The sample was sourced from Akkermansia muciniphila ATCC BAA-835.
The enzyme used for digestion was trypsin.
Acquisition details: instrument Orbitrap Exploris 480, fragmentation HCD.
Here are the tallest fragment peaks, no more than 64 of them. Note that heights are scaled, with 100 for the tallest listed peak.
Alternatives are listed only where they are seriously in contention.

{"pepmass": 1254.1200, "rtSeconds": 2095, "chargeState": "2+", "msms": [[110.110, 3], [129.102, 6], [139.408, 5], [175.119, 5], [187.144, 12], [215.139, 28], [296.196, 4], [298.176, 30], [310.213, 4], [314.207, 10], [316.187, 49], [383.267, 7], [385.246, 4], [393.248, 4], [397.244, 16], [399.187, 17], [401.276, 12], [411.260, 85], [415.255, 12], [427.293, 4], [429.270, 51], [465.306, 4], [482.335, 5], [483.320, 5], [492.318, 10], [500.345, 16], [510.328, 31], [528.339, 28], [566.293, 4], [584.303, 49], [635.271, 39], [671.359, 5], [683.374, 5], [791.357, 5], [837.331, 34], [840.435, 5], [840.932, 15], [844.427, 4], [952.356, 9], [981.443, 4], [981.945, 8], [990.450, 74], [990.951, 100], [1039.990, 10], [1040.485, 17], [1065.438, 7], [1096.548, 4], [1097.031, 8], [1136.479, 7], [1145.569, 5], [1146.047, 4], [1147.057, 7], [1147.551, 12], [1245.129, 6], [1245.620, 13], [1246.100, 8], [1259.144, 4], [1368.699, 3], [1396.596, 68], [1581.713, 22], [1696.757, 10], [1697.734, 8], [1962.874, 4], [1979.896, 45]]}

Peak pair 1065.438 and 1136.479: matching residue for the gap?
Spacing 71.041 -> alanine (A), residue mass 71.037.

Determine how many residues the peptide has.
A total of 23 residues.

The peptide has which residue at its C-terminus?
R (arginine).

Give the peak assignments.
175.119 [y1+], 635.271 [y5+], 837.331 [y7+], 952.356 [y8+], 1065.438 [y9+], 1136.479 [y10+], 1396.596 [y12+], 1581.713 [y14+], 791.357 [y14++], 1979.896 [y18+], 990.450 [y18++], 1039.990 [y19++], 1147.057 [y21++], 215.139 [b2+], 316.187 [b3+], 429.270 [b4+], 528.339 [b5+], 1962.874 [y18-NH3+], 981.443 [y18-H2O++], 981.945 [y18-NH3++], 298.176 [b3-H2O+], 411.260 [b4-H2O+], 510.328 [b5-H2O+], 187.144 [a2+], 401.276 [a4+], 500.345 [a5+], 296.196 [internal-TLV-H2O], 310.213 [internal-LVP], 314.207 [internal-TLV], 397.244 [internal-LVPS], 399.187 [internal-PSVD], 427.293 [internal-LTLV], 584.303 [internal-PSVDGK], 990.951 [y18++ isotope], 1040.485 [y19++ isotope], 1147.551 [y21++ isotope]

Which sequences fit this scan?
TLTLVPSVDGKPYALDSDGNCWR
Match probability: 0.99